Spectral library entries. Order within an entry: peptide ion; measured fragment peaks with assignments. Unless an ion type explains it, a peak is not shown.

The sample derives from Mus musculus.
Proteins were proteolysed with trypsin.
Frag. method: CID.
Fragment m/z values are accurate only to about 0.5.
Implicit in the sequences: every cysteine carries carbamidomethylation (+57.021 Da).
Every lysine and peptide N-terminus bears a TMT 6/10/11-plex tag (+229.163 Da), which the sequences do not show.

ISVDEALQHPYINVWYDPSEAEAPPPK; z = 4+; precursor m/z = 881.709
```
> 334.30|269 y4²⁺
> 376.18|22 y1
> 473.29|45 y2
> 570.24|37 y3
> 667.23|658 y4
> 668.25|139 y4 iso1
> 738.19|49 y5
> 846.85|999 b13-NH3²⁺ or b13-H2O²⁺
> 867.20|46 y6
> 905.16|193 b14²⁺
> 998.45|82 b15²⁺
> 1137.21|231 b17²⁺
> 1393.77|32 b22²⁺
> 1429.61|618 b23²⁺
```
Estimated confidence: near certain

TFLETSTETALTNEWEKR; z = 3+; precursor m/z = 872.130
```
> 266.76|88 y2²⁺
> 424.41|125 y4²⁺
> 478.16|82 b2
> 532.31|54 y2
> 591.42|117 b3
> 652.91|58 y8²⁺
> 688.52|75 y9²⁺
> 720.29|183 b4
> 738.66|117 y10²⁺
> 819.73|999 b13²⁺
> 821.31|112 b5
> 822.33|49 b5 iso1
> 830.32|75 y4-NH3
> 853.85|96 y12²⁺
> 866.32|585 precursor-H2O³⁺
> 897.79|138 y13²⁺
> 908.32|74 b6
> 948.41|335 y14²⁺
> 1003.61|64 y15-H2O²⁺
> 1012.87|322 y15²⁺
> 1069.43|245 y16²⁺
> 1090.29|59 y6
> 1138.36|84 b8
> 1139.35|57 b8 iso1
> 1142.65|238 y17²⁺
> 1191.41|78 y7
> 1220.59|278 b17²⁺
```
Estimated confidence: near certain

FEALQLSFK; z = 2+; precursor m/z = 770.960
```
> 349.24|74 a1
> 376.28|423 y1
> 478.33|136 a2
> 505.26|49 y2-H2O
> 506.30|683 b2
> 523.33|492 y2
> 549.32|63 a3
> 577.27|566 b3
> 610.34|945 y3
> 611.36|82 y3 iso1
> 662.30|76 a4
> 690.39|807 b4
> 723.37|794 y4
> 724.29|102 y4 iso1
> 761.72|463 precursor-H2O²⁺
> 818.42|999 b5
> 819.53|66 b5 iso1
> 833.38|66 y5-H2O
> 834.40|224 y5-NH3
> 851.54|777 y5
> 931.46|733 b6
> 964.52|455 y6
> 965.49|52 y6 iso1
> 1018.64|436 b7
> 1035.53|607 y7
> 1036.48|109 y7 iso1
> 1147.55|310 b8-H2O
> 1164.55|368 y8
> 1165.72|199 y8 iso1
```
Estimated confidence: near certain